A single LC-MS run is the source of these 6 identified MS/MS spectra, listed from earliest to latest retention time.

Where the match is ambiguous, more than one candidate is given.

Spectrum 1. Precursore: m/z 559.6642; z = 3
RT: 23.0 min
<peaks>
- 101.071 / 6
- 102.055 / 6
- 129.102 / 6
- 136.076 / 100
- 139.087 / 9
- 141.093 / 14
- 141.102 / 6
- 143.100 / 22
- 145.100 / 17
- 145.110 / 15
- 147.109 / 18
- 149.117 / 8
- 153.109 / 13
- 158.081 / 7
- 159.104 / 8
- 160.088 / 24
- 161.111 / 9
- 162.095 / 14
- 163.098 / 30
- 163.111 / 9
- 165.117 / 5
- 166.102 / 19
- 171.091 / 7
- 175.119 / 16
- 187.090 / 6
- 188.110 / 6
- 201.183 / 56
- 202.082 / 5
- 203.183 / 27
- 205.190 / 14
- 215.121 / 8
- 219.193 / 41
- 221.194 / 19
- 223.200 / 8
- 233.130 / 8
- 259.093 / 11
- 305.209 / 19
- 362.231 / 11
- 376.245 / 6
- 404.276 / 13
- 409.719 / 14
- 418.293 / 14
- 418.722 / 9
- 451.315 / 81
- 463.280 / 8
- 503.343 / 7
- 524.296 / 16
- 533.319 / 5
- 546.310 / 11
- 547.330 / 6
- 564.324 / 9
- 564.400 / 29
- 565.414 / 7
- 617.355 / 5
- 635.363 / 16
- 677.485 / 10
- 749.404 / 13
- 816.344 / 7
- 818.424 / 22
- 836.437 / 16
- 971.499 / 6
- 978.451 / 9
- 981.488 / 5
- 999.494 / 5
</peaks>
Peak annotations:
mz,ion
451.315,y1
564.400,y2
677.485,y3
362.231,b1
463.280,b2
564.324,b3
635.363,b4
749.404,b5
836.437,b6
999.494,b7
546.310,b3-18
617.355,b4-18
818.424,b6-18
981.488,b7-18
971.499,a7
136.076,immonium Y
305.209,intact tag
Proposed peptides: {"[iTRAQ8plex]-GTTANSYLIK[iTRAQ8plex] picked at isotope +1": 0.99}
Elemental formula: C61[13C]14H126N18[15N]2O22
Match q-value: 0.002
Source protein: Flavoprotein (MAE_61610, B0JKC9)
Location: 42-51
Residues the ladder does not order: none

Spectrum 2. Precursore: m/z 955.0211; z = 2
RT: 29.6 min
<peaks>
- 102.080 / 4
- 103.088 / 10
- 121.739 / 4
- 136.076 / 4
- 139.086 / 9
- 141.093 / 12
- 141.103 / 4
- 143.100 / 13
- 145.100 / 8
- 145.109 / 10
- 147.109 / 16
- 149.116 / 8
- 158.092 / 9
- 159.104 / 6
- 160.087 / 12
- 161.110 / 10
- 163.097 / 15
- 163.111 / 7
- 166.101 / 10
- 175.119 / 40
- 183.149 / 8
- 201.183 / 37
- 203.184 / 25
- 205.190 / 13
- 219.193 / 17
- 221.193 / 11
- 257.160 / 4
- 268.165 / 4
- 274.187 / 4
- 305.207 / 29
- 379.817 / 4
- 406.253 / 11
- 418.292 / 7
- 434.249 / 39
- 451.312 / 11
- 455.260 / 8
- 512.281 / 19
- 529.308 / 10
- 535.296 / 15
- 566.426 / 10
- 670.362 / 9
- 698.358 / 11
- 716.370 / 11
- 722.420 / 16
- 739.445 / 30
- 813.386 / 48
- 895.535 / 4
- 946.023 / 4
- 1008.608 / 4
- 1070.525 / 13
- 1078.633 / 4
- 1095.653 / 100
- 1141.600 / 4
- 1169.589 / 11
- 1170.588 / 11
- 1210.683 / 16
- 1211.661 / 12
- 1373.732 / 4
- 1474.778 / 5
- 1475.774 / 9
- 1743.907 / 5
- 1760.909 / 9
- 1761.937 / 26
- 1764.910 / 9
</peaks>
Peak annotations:
mz,ion
175.119,y1
274.187,y2
529.308,y5
739.445,y7
895.535,y9
1008.608,y10
1095.653,y11
1210.683,y12
1373.732,y13
1474.778,y14
434.249,b1
535.296,b2
698.358,b3
813.386,b4
1070.525,b7
1169.589,b8
158.092,y1-17
257.160,y2-17
455.260,y4-17
512.281,y5-17
722.420,y7-17
1078.633,y11-17
406.253,a1
670.362,a3
1141.600,a8
946.023,precursor-17(2+)
268.165,int PIG
136.076,immonium Y
1170.588,b8+i
1475.774,y14+i
Proposed peptides: {"[iTRAQ8plex]-ETYN[Deamidated]SLGVPIGPTVR picked at isotope +1": 0.90}
Elemental formula: C78[13C]7H138N21[15N]O27
Source protein: Phycobilisome core component (apcF, B0JFY1)
Location: 115-129
Residues the ladder does not order: P9-I10, G11-T13

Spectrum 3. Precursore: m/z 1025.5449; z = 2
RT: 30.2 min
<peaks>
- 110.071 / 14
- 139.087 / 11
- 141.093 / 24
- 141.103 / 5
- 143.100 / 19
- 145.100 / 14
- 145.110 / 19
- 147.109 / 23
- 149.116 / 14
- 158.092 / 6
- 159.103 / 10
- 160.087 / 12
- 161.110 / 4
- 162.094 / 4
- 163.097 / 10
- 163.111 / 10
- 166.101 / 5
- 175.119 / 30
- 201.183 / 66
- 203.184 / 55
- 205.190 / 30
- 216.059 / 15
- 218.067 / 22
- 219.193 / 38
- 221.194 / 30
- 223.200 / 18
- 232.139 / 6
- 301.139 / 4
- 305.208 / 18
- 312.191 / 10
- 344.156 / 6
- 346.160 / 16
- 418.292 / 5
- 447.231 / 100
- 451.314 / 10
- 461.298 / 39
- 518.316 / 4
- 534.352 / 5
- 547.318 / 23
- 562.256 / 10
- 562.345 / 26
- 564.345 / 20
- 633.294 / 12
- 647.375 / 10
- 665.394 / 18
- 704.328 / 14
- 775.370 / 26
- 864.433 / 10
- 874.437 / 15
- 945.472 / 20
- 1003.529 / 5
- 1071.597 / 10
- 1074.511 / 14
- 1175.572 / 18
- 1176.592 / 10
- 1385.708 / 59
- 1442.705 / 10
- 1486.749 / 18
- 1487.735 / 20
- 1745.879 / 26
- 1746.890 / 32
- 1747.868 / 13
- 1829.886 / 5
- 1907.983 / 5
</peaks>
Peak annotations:
mz,ion
175.119,y1
232.139,y2
447.231,y4
562.256,y5
633.294,y6
704.328,y7
775.370,y8
874.437,y9
945.472,y10
1074.511,y11
1175.572,y12
1385.708,y14
1486.749,y15
564.345,b2
665.394,b3
158.092,y1-17
547.318,b2-17
647.375,b3-18
312.191,int TPL
Proposed peptides: {"MK[iTRAQ8plex]TPLTEAVAAADSQGR": 0.99}
Elemental formula: C79[13C]7H148N25[15N]O29S
Source protein: Phycocyanin alpha subunit (cpcA1, B0JHB6)
Location: 1-17
Residues the ladder does not order: M1-K2, P4-L5, S14-Q15

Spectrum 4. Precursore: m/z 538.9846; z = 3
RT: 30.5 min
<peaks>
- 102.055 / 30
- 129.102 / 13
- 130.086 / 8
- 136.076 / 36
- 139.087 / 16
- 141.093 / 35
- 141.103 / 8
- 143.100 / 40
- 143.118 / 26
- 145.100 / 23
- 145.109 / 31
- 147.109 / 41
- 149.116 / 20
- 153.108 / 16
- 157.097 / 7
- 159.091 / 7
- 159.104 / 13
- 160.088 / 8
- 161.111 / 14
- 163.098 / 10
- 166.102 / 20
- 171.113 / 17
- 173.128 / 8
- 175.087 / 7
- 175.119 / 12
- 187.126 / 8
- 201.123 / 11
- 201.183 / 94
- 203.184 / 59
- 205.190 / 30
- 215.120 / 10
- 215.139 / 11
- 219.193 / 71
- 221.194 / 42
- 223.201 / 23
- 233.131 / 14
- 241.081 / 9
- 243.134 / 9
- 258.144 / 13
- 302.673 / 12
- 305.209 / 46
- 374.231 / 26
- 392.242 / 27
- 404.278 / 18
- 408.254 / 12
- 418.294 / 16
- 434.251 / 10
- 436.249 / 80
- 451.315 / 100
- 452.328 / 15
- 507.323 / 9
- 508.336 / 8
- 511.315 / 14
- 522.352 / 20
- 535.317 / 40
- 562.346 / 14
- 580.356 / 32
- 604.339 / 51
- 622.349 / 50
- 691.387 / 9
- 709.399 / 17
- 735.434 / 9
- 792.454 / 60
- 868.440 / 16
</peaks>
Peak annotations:
mz,ion
451.315,y1
580.356,y2
709.399,y3
436.249,b1
535.317,b2
622.349,b3
735.434,b4
792.454,b5
562.346,y2-18
691.387,y3-18
604.339,b3-18
408.254,a1
507.323,a2
258.144,int SLG
102.055,immonium E
305.209,intact tag
Proposed peptides: {"[iTRAQ8plex]-MVSLGLEEK[iTRAQ8plex] picked at isotope +1": 0.99}
Elemental formula: C57[13C]14H124N16[15N]2O21S
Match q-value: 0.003
Source protein: PHA-specific acetoacetyl-CoA reductase (phaB, B0JWU0)
Location: 1-9
Residues the ladder does not order: none

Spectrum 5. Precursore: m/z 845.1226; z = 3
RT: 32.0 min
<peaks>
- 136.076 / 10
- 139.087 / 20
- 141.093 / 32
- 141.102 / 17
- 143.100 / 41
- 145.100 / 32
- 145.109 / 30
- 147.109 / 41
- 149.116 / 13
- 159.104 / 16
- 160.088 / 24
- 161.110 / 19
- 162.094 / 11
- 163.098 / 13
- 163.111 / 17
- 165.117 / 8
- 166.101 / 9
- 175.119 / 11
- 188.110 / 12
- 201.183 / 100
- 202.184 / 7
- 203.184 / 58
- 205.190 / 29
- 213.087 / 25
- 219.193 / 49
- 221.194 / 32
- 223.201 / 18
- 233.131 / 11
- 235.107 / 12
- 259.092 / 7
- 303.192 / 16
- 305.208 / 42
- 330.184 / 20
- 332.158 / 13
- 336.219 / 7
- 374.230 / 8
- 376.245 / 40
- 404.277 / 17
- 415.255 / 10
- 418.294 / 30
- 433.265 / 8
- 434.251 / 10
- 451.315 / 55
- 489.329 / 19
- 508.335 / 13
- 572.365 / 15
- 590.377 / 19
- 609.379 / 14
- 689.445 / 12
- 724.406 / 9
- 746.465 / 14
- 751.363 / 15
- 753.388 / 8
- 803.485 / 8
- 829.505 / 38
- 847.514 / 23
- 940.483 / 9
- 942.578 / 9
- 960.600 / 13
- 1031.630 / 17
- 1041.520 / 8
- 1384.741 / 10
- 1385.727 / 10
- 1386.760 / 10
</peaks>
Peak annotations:
mz,ion
451.315,y1
508.335,y2
609.379,y3
724.406,y4
940.483,y6
1041.520,y7
751.363,y11(2+)
376.245,b1
489.329,b2
590.377,b3
689.445,b4
746.465,b5
847.514,b6
960.600,b7
1031.630,b8
572.365,b3-18
829.505,b6-18
942.578,b7-18
305.208,intact tag
Proposed peptides: {"[iTRAQ8plex]-ALTVGTIAPN[Deamidated]FTTTDDTGK[iTRAQ8plex] picked at isotope +1": 0.90}
Elemental formula: C97[13C]14H182N26[15N]2O38
Source protein: thioredoxin-dependent peroxiredoxin (MAE_60930, B0JK61)
Location: 2-20
Residues the ladder does not order: P9-T12, T14-D15

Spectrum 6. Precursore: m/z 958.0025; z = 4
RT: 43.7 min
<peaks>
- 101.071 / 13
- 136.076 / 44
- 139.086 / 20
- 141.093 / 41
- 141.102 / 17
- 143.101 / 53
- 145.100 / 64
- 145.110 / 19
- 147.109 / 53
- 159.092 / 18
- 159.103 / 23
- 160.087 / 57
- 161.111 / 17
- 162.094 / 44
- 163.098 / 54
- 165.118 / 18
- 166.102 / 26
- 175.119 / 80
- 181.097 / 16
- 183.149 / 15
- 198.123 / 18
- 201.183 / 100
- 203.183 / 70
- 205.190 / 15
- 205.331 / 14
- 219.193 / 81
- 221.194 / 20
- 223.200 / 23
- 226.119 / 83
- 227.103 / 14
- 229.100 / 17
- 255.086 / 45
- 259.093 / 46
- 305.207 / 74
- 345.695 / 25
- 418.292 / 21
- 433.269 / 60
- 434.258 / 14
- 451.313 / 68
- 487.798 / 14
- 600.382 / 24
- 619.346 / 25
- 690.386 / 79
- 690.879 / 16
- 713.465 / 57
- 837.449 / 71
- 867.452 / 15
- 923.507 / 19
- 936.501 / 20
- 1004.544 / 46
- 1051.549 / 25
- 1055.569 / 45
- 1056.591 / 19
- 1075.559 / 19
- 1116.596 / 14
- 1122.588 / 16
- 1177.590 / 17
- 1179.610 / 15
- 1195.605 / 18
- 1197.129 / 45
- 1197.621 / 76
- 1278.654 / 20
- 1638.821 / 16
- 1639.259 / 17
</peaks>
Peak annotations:
mz,ion
175.119,y1
600.382,y6
713.465,y7
1278.654,y12
1197.129,y19(2+)
433.269,b1
619.346,b2
690.386,b3
837.449,b4
1051.549,b6
1122.588,b7
1075.559,y17-17(2+)
101.071,immonium Q
136.076,immonium Y
159.092,immonium W
1197.621,y19(2+)+i
Proposed peptides: {"[iTRAQ8plex]-QWAFVDASPQPEEK[iTRAQ8plex]PMVTGEYDLGALIAR picked at isotope +2": 0.85}
Elemental formula: C159[13C]14H268N42[15N]2O51S
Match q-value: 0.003
Source protein: non-specific serine/threonine protein kinase (kaiC, B0JQ11)
Location: 93-121
Residues the ladder does not order: V5-D6, S8-Q10, P11-V17, T18-D22, G24-A28

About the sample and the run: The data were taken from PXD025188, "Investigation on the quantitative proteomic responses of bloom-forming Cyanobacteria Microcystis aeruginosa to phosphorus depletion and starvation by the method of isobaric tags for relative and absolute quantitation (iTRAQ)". The sample was sourced from Microcystis aeruginosa. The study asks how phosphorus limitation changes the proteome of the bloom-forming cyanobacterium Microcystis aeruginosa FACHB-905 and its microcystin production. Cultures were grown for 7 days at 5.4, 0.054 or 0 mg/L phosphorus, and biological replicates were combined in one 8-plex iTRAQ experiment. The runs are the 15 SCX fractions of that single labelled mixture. Sample conditions: strain: FACHB-905; material: cells; medium: BG-11 with varied phosphorus; time: 7 days; mixed conditions: phosphorus 5.4 mg/L (2 replicates), 0.054 mg/L (3 replicates), 0 mg/L (3 replicates); fraction: SCX fraction 7. The peptides come from proteins digested with trypsin. Setup: Q Exactive HF, HCD.